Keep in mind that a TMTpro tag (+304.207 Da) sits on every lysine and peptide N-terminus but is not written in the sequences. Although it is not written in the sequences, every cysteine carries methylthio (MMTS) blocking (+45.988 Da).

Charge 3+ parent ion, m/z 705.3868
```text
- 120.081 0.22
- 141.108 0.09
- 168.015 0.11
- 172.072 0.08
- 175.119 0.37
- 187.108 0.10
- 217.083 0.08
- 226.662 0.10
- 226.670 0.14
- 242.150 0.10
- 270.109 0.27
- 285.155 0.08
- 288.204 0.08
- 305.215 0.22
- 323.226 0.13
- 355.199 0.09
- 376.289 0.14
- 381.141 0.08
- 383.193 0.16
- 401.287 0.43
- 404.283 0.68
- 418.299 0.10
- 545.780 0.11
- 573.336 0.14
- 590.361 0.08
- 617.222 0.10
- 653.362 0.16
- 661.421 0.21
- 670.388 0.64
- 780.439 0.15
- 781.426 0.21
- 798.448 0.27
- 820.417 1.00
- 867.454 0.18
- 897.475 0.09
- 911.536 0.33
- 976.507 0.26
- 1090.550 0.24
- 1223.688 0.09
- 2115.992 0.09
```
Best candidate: VWDDVGNLIQPGDIIR
How sure: 99%
Monoisotopic mass: 2113.1492 Da; Precursor error: -5.0 ppm; Share of listed intensity explained: 74%; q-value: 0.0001; Neutral mass: 2113.139 Da; Residues the ladder does not order: V5-G6, G12-D13
Identified fragments: 175.119 (y(1)); 288.204 (y(2)); 401.287 (y(3)); 573.336 (y(5)); 670.388 (y(6)); 798.448 (y(7)); 911.536 (y(8)); 404.283 (b(1)); 590.361 (b(2)); 820.417 (b(4)); 976.507 (b(6)); 1090.550 (b(7)); 653.362 (y(6)-NH3); 780.439 (y(7)-H2O); 781.426 (y(7)-NH3); 376.289 (a(1)); 172.072 (internal GN); 242.150 (internal IQ); 270.109 (internal PGD); 285.155 (internal GNL); 383.193 (internal PGDI); 305.215 (whole tag)

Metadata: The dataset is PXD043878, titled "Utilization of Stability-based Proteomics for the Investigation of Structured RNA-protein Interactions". Origin (species): Homo sapiens. The sample: strain: LNCaP; material: nuclear lysate. The peptides result from digestion with trypsin. Fragment spectra were generated by HCD and measured on Orbitrap Exploris 480.